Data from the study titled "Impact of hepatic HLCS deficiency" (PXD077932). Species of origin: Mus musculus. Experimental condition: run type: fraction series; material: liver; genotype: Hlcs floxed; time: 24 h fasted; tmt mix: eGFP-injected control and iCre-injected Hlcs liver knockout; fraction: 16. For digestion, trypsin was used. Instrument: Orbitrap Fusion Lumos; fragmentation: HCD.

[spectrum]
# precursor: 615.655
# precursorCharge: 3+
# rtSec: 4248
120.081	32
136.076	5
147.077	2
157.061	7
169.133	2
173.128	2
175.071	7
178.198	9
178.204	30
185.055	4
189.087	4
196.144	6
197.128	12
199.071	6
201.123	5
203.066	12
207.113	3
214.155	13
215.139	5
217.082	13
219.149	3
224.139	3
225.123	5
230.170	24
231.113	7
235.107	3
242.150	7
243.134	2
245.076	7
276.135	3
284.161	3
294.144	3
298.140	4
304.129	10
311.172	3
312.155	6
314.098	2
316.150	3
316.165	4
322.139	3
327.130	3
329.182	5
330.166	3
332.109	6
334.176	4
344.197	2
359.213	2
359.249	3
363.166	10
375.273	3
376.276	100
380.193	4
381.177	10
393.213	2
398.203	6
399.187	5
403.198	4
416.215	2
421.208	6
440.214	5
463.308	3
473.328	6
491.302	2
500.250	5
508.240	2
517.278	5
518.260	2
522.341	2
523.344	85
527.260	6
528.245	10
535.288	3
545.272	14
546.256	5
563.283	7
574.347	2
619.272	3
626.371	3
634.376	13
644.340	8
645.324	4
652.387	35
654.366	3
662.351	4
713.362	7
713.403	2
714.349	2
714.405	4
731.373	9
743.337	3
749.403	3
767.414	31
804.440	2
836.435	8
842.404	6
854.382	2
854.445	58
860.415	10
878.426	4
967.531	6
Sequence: QISSFVSEISDEFK[TMT6plex]
Match probability: 0.99
Elemental formula: C80[13C]4H130N17[15N]O28; Calculated monoisotopic mass: 1843.9406 Da; Intensity explained: 76%; Backbone bonds with an ion: 11 of 13; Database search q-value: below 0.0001; Source protein: Coatomer subunit gamma-2 (Copg2, Q9QXK3)
What each peak is: 120.081 = F immonium | 147.077 = SS-CO internal | 157.061 = SS-H2O internal | 173.128 = IS-CO internal | 175.071 = SS internal | 185.055 = SD-H2O internal | 189.087 = SE-CO internal | 199.071 = SE-H2O internal | 201.123 = IS internal | 203.066 = SD internal | 207.113 = SF-CO internal | 214.155 = a2 | 215.139 = EI-CO internal | 217.082 = SE internal | 224.139 = b2-H2O | 225.123 = b2-NH3 | 230.170 = tag ion | 235.107 = SF internal | 242.150 = b2 | 243.134 = EI internal | 245.076 = DE internal | 298.140 = VSE-H2O internal | 304.129 = SSF-H2O internal | 311.172 = b3-H2O | 312.155 = b3-NH3 | 314.098 = SDE-H2O internal | 316.150 = VSE internal | 316.165 = SFV-H2O internal | 322.139 = SSF internal | 329.182 = b3 | 330.166 = SEI internal | 332.109 = SDE internal | 334.176 = SFV internal | 359.249 = y1-NH3 | 376.276 = y1 | 398.203 = b4-H2O | 399.187 = b4-NH3 | 416.215 = b4 | 421.208 = SSFV internal | 523.344 = y2 | 535.288 = a5 | 545.272 = b5-H2O | 546.256 = b5-NH3 | 563.283 = b5 | 634.376 = y3-H2O | 644.340 = b6-H2O | 645.324 = b6-NH3 | 652.387 = y3 | 662.351 = b6 | 731.373 = b7-H2O | 749.403 = y4-H2O | 767.414 = y4 | 836.435 = y5-H2O | 854.445 = y5 | 860.415 = b8-H2O | 878.426 = b8 | 967.531 = y6